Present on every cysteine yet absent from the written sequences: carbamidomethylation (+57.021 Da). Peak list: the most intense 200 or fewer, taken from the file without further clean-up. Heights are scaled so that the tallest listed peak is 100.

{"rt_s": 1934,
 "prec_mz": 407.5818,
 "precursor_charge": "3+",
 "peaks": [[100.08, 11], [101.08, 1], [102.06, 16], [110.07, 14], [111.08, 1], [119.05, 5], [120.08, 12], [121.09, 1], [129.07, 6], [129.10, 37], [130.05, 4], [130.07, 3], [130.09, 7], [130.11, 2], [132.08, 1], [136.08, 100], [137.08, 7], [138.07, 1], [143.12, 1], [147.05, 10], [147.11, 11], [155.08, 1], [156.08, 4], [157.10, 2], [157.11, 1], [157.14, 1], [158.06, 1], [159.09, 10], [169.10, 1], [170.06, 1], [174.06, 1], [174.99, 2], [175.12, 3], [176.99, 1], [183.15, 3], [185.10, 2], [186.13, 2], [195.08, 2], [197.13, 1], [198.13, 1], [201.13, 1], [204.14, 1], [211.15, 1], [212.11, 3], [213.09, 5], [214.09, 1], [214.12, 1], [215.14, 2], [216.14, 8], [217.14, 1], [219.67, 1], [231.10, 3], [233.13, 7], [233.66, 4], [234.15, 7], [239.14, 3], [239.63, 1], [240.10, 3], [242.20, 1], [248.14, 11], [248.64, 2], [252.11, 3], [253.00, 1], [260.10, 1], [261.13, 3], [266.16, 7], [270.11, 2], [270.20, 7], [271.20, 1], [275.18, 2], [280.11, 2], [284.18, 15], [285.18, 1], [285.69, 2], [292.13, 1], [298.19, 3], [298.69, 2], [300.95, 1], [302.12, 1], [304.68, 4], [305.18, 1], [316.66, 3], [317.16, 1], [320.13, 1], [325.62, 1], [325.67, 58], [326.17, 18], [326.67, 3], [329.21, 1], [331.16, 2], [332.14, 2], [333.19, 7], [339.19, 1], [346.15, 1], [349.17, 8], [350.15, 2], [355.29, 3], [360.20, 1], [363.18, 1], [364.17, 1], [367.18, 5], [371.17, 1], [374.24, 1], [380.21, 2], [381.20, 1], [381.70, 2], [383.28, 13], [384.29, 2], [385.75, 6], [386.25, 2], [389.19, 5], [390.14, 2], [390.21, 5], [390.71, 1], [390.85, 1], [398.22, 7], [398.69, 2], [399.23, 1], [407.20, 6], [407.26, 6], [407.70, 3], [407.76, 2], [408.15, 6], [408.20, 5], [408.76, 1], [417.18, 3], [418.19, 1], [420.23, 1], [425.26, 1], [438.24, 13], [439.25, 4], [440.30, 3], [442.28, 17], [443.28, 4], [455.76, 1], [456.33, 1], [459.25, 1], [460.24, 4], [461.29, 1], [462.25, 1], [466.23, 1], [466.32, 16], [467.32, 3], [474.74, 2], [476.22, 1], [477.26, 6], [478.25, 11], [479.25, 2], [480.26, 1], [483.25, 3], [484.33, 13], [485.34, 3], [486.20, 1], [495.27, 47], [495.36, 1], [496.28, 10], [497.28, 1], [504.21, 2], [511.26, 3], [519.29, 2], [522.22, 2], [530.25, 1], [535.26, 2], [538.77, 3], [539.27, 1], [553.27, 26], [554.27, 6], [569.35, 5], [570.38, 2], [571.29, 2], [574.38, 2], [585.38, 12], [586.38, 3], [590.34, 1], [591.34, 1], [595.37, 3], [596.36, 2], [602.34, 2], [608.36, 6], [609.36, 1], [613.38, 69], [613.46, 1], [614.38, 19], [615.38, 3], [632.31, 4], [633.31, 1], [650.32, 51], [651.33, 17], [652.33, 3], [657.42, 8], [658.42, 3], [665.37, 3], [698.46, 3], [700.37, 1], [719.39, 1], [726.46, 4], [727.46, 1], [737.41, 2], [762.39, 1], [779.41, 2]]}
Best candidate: RLLTELPNHK, 0.99
Formula: C54H93N17O15 | Calculated mass: 1219.7037 Da | Backbone bonds with an ion: 8 of 9 | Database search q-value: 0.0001 | Neutral mass: 1219.724 Da | Order not fixed by the main ion series: R1-L2
Ions assigned:
  613.38 b5
  495.27 y4
  129.10 y1-H2O
  614.38 b5 13C
  102.06 Imm-E
  466.32 b4-H2O
  284.18 y2
  110.07 Imm-H
  383.28 b3
  484.33 b4
  585.38 a5
  248.14 y4^2
  147.11 y1
  478.25 y4-NH3
  496.28 y4 13C
  349.17 internal-PNH
  130.09 y1-NH3
  266.16 y2-H2O
  270.20 b2
  398.22 y3
  608.36 y5
  477.26 y4-H2O
  726.46 b6
  304.68 y5^2
  233.66 b4-H2O^2
  355.29 a3
  586.38 a5 13C
  298.19 b5-H2O^2
  698.46 a6
  595.37 b5-H2O
  467.32 b4-H2O 13C
  485.34 b4 13C
  615.38 b5 13C2
  479.25 y4-NH3 13C
  384.29 b3 13C
  248.64 y4^2 13C
  737.41 y6
  380.21 y3-H2O
  298.69 b5-H2O^2 13C
  727.46 b6 13C
  719.39 y6-H2O
  456.33 a4
  480.26 y4-NH3 13C2
  285.18 y2 13C
  305.18 y5^2 13C
  239.63 y4-NH3^2
  271.20 b2 13C
  609.36 y5 13C
  497.28 y4 13C2
  360.20 y6-H2O^2
  242.20 a2
  462.25 internal-LPNH
  591.34 y5-NH3
  111.08 Imm-H 13C

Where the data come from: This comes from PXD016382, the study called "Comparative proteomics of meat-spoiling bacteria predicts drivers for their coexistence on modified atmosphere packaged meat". Sample details: material: bacterial cells; medium: meat simulation medium; time: exponential growth phase. The proteins had been digested by trypsin. Run on Q Exactive HF-X, fragmented with HCD.